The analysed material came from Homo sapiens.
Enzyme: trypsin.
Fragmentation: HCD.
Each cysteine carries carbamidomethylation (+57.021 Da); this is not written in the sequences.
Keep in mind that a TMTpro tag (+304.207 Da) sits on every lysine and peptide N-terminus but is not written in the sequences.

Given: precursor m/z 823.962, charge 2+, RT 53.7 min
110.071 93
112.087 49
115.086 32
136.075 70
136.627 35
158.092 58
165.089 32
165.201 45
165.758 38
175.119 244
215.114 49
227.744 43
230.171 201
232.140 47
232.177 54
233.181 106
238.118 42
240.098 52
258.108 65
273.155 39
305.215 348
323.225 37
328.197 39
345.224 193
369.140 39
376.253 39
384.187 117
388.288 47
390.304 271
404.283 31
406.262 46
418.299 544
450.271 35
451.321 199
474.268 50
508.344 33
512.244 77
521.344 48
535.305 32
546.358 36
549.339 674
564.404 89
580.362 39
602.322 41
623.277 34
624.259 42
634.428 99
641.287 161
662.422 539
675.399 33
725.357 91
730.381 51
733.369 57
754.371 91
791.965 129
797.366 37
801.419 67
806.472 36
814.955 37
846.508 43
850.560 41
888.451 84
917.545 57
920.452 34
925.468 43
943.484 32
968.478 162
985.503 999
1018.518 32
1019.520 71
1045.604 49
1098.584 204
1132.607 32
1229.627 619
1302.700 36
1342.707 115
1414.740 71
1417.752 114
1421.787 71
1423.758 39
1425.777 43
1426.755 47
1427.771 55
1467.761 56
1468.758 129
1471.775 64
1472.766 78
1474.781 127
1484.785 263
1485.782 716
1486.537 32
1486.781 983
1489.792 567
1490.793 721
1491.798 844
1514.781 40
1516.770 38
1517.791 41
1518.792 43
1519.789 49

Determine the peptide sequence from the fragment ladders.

The precursor, m/z 823.962 with charge state 2+, has neutral mass 1645.909 Da.

In the y series, reading runs from the C-terminus and begins at water plus a proton (19.018):
y1 175.119: +156.101 = R
y2 232.140: +57.021 = G
y3 345.224: +113.084 = L/I
y4 474.268: +129.044 = E
y5 602.322: +128.054 = Q
y6 730.381: +128.059 = Q
y7 801.419: +71.038 = A
y8 888.451: +87.032 = S
y9 985.503: +97.052 = P
y10 1098.584: +113.081 = L/I
y11 1229.627: +131.043 = M
Step from the final y ion to the whole peptide (MH+): 417.29 = L/I with the terminal +304.21

Beginning at a proton (1.007), read the b ions from the N-terminus:
b1 418.299: +417.292 = L/I with the terminal +304.21
b2 549.339: +131.040 = M
b3 662.422: +113.083 = L/I
b5 846.508: +184.086 = a gap (could be P + S, in either order)
b6 917.545: +71.037 = A
b7 1045.604: +128.059 = Q
b9 1302.700: +257.096 = a gap (could be C(+57.02) + P, or E + Q, in either order)
Step from the last b ion to MH+ less water: 326.21 = residues not identified by this step

The match is the peptide IMIPSAQQEIGR. Its calculated mass is 1645.915 Da. Telling L from I takes more than these masses.

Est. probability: 99%
Explained peaks: immonium R-NH3 at 112.087 | y1-NH3 at 158.092 | y1 at 175.119 | y2-NH3 at 215.114 | y2 at 232.140 | intact tag at 305.215 | y3-NH3 at 328.197 | y3 at 345.224 | internal PSAQ at 384.187 | a1 at 390.304 | b1 at 418.299 | y4 at 474.268 | internal PSAQQ at 512.244 | a2 at 521.344 | b2 at 549.339 | y5 at 602.322 | a3 at 634.428 | internal PSAQQE at 641.287 | b3 at 662.422 | y6 at 730.381 | y7 at 801.419 | prec-H2O(2+) at 814.955 | b5 at 846.508 | y8 at 888.451 | b6 at 917.545 | y9-NH3 at 968.478 | y9 at 985.503 | b7 at 1045.604 | y10 at 1098.584 | y11 at 1229.627 | b9 at 1302.700